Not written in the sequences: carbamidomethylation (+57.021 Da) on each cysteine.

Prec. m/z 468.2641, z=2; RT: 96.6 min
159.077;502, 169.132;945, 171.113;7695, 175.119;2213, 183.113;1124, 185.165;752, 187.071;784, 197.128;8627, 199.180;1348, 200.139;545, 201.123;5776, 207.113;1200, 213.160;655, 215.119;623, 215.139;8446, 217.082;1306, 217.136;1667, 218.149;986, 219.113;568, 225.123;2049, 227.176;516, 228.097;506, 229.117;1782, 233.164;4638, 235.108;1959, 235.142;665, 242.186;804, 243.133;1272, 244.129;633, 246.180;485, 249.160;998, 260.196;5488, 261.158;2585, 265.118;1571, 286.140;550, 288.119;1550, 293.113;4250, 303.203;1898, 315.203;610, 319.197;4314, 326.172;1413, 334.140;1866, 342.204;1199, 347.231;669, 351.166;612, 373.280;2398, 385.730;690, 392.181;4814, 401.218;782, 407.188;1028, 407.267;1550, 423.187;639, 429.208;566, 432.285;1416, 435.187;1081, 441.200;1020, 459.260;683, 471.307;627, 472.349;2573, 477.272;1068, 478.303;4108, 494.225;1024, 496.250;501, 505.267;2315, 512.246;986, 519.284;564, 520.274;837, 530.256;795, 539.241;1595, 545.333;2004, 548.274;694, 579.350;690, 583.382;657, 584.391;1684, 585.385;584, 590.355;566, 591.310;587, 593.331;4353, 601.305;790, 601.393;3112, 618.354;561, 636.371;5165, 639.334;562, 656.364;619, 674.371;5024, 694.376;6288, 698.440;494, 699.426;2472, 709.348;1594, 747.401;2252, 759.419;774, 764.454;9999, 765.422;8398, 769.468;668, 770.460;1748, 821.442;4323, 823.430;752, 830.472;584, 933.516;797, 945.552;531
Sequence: GIEGFLTAK
Probability: 0.99
Close rivals: none close
Modified residues: none
Molecular formula: C43H70N10O13
Theoretical neutral mass: 934.5124 Da
Precursor error: +1.4 ppm
Share of listed intensity explained: 16%
Bonds covered: 6 of 8
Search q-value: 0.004
Source protein: Bacteriocin (aq_1760, O67639)
Organism: Aquifex aeolicus
Residues whose order the peaks leave open: G1-I2, A8-K9
Fragment matches:
mz,ion
218.149,y2
319.197,y3
432.285,y4
579.350,y5
636.371,y6
171.113,b2
200.139,y2-H2O
201.123,y2-NH3
618.354,y6-H2O
747.401,y7-H2O
459.260,prec-H2O²⁺

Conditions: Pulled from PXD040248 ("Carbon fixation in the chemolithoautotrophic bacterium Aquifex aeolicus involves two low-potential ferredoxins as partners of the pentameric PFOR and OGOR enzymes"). The sample was obtained from Aquifex aeolicus. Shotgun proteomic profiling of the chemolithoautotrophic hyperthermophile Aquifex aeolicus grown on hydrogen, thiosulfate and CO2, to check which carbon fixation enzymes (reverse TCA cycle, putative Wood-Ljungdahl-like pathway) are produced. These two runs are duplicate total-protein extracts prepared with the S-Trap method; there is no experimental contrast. Protease used: trypsin. The instrument in this experiment was Q Exactive; ions were fragmented by HCD.